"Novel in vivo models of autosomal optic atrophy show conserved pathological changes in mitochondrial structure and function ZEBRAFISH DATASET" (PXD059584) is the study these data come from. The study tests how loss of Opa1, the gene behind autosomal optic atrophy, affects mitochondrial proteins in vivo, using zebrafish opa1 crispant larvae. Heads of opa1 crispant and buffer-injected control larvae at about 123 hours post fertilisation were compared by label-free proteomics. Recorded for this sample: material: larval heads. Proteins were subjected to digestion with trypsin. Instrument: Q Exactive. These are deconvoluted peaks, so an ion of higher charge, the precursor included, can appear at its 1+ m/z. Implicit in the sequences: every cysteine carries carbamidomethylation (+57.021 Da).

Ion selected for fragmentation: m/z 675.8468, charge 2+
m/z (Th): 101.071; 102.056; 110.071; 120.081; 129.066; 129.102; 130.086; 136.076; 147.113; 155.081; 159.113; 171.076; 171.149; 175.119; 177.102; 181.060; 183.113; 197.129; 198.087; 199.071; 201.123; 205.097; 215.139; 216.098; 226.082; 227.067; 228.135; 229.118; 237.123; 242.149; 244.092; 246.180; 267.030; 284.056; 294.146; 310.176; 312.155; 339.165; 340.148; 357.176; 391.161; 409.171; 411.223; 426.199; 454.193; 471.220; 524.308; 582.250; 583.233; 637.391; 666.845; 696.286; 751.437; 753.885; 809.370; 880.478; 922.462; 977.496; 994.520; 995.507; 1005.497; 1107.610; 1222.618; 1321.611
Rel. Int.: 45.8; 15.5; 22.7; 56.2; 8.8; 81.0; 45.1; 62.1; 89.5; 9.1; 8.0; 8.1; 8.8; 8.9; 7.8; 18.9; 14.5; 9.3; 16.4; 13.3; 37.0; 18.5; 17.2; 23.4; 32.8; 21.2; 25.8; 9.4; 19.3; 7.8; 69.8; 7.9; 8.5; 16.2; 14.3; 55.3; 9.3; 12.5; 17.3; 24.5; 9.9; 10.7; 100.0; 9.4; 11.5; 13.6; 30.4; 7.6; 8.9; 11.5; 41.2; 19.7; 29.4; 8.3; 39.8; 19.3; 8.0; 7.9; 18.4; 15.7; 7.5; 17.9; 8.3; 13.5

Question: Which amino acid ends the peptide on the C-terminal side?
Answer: Lysine [K].

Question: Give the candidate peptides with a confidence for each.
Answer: QDLNENLITYK - 99%

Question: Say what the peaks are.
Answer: y(3) 411.223, y(1) 147.113, y(1)-H2O 129.102, b(2) 244.092, imm. Y 136.076, y(2) 310.176, a(1) 101.071, y(1)-NH3 130.086, prec-H2O(2+) 666.845, internal DL-CO 201.123, b(2)-H2O 226.082, y(4) 524.308, y(6) 751.437, internal LN 228.135, b(3) 357.176, a(2) 216.098, b(2)-NH3 227.067, y(7) 880.478, y(8) 994.520, y(9) 1107.610, b(3)-NH3 340.148, internal IT 215.139, imm. E 102.056, b(4) 471.220, b(3)-H2O 339.165, b(4)-NH3 454.193, y(5) 637.391, internal DL 229.118, internal IT-H2O 197.129, b(5)-NH3 583.233, b(8)-H2O 922.462, y(8)-NH3 977.496, b(5)-H2O 582.250